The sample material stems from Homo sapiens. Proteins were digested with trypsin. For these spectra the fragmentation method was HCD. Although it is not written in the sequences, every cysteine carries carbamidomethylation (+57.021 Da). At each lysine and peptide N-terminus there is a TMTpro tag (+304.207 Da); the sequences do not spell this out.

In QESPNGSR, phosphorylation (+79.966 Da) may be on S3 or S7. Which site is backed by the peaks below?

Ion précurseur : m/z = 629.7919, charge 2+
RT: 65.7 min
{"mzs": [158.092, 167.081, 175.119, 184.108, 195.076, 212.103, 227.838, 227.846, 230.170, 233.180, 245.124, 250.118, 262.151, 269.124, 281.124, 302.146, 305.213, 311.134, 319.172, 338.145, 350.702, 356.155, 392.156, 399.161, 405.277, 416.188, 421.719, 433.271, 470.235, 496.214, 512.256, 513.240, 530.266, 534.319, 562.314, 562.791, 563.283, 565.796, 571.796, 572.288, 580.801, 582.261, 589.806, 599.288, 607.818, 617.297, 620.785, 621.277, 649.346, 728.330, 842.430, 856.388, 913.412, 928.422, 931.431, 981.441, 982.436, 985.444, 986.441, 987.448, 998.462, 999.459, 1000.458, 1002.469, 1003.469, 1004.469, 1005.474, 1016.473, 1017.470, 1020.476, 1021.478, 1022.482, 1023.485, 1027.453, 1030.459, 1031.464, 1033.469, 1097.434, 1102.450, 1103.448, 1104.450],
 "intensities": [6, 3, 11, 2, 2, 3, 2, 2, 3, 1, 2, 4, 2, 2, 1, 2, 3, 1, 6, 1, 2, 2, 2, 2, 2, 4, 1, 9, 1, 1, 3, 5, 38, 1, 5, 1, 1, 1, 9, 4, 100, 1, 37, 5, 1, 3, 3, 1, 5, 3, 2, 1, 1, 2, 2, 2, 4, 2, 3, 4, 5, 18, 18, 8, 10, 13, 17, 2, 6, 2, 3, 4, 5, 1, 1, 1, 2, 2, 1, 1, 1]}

The peptide is QES(ph)PNGSR; the site is S3. y2 at 262.151, y3 at 319.172 and y5 at 530.266 can be matched with the modification on S3, but not with it on S7.

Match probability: 99%
Annotated peaks:
580.801,p-H3PO4²⁺
530.266,y5
175.119,y1
433.271,b1
158.092,y1-NH3
319.172,y3
562.314,b2
513.240,y5-NH3
599.288,y6-H3PO4
416.188,y4-NH3
620.785,p-H2O²⁺
212.103,int. PN
728.330,y7-H3PO4
512.256,y5-H2O
305.213,intact tag
262.151,y2
245.124,y2-NH3
356.155,int. PNGS
269.124,int. PNG
405.277,a1
302.146,y3-NH3
842.430,b5-H3PO4
184.108,int. PN-CO
621.277,p-NH3²⁺
534.319,a2